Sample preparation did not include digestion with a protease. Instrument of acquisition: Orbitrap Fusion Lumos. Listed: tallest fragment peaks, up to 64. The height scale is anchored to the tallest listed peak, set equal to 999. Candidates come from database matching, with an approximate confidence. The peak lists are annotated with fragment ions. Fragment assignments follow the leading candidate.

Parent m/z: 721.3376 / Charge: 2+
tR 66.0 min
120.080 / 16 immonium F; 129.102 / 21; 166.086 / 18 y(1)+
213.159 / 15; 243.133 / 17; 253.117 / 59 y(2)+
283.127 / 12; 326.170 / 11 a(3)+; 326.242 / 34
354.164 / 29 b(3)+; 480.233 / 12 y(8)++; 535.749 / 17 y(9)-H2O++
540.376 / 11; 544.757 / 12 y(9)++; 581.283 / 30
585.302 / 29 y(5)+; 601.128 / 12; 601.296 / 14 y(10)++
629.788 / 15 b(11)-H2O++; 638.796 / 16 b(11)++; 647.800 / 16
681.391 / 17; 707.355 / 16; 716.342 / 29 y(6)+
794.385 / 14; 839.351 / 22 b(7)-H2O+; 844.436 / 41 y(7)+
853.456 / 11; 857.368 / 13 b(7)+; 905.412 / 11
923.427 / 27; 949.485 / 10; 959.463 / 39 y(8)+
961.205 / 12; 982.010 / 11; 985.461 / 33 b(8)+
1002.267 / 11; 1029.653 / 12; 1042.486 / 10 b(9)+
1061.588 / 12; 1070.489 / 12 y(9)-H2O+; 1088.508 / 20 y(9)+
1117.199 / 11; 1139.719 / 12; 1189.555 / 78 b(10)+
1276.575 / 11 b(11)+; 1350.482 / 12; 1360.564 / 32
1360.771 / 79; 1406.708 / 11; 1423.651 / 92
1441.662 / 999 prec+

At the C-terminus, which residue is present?
Residue: phenylalanine (F).

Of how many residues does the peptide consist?
12 residues in total.

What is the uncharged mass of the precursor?
1440.661 Da, which is the difference m/z − 1.00728 multiplied by 2.

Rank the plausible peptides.
1) [-17.0265]-QEIEDKMKGFSF, probability 0.99

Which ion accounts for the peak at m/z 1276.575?
The peak at m/z 1276.575 is b(11)+: the first 11 residues (QEIEDKMKGFS), charge 1+.